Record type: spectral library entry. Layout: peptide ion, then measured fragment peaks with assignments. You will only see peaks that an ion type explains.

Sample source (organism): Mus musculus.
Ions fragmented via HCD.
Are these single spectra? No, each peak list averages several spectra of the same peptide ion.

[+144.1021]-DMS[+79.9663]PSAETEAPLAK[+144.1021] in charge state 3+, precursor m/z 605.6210
[102.06 26] = E immonium
[141.10 4] = internal AP-CO
[145.11 14] = tag ion
[167.08 5] = internal PS-H2O
[169.10 4] = internal AP
[183.15 23] = internal PL-CO
[185.09 4] = internal PS
[201.09 7] = internal AE
[203.10 4] = internal ET-CO
[211.14 10] = internal PL
[213.09 16] = internal ET-H2O
[231.10 13] = internal ET
[260.14 6] = b1
[282.18 3] = internal APL
[284.12 9] = internal AET-H2O
[286.70 42] = y4(2+)
[291.22 44] = y1
[302.14 5] = internal AET
[362.25 73] = y2
[391.18 4] = b2
[460.20 40] = b3-H3PO4
[475.34 31] = y3
[557.25 4] = b4-H3PO4
[572.39 100] = y4
[643.43 15] = y5
[644.28 4] = b5-H3PO4
[644.44 4] = y5 iso1
[715.32 6] = b6-H3PO4
[724.25 21] = b5-H2O
[772.47 4] = y6
[795.29 16] = b6-H2O
[813.29 5] = b6
[844.36 12] = b7-H3PO4
[873.53 4] = y7
[942.34 11] = b7
[1025.38 12] = b8-H2O
[1074.46 3] = b9-H3PO4
[1145.49 4] = b10-H3PO4
[1154.43 3] = b9-H2O
Match confidence: 99%

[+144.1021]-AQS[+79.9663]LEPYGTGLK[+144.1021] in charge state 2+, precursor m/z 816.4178
[101.07 5] = Q immonium
[102.06 8] = E immonium
[136.08 7] = Y immonium
[145.11 37] = tag ion
[188.15 22] = a1
[216.15 26] = b1
[227.10 5] = internal EP
[291.22 77] = y1
[316.21 5] = a2
[344.20 23] = b2
[404.30 12] = y2
[413.23 41] = b3-H3PO4
[461.32 26] = y3
[526.31 41] = b4-H3PO4
[562.37 14] = y4
[619.39 30] = y5
[655.35 65] = b5-H3PO4
[753.32 8] = b5
[767.43 98] = p-H3PO4(2+)
[782.45 8] = y6
[861.49 10] = y7-H2O
[879.51 100] = y7
[915.47 4] = b7-H3PO4
[990.54 13] = y8-H2O
[1008.55 13] = y8
[1121.64 8] = y9
[1190.66 15] = y10-H3PO4
[1318.72 6] = y11-H3PO4
Match confidence: 99%

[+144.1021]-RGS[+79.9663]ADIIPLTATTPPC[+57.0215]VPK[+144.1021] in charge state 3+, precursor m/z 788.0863
[183.15 4] = internal IP-CO
[211.14 7] = internal IP
[294.18 17] = internal PLT-H2O
[312.19 12] = internal PLT
[355.14 3] = internal PPC[+57.0215]
[356.15 5] = b5(2+)
[372.71 11] = y5(2+)
[383.23 4] = internal PLTA
[388.27 50] = y2
[412.69 9] = b6(2+)
[421.24 100] = y6(2+)
[427.26 2] = b3-H3PO4
[454.21 10] = internal PPC[+57.0215]V
[469.23 10] = b7(2+)
[471.77 3] = y7(2+)
[487.33 5] = y3
[517.76 11] = b8(2+)
[525.32 2] = b9-H3PO4(2+)
[574.30 6] = b9(2+)
[615.82 14] = b10-H2O(2+)
[624.83 3] = b10(2+)
[647.37 5] = y4
[651.34 7] = b11-H2O(2+)
[701.86 8] = b12-H2O(2+)
[711.29 8] = b5
[744.42 16] = y5
[752.38 5] = b13-H2O(2+)
[824.38 15] = b6
[839.48 22] = b7-H3PO4
[841.47 98] = y6
[909.46 6] = a7
[937.46 73] = b7
[942.52 8] = y7
[1043.56 6] = y8
[1147.61 7] = b9
[1215.66 3] = y10
[1230.63 3] = b10-H2O
[1423.80 2] = b13-H3PO4
[1503.77 6] = b13-H2O
[1504.74 2] = b13-NH3
Match confidence: 99%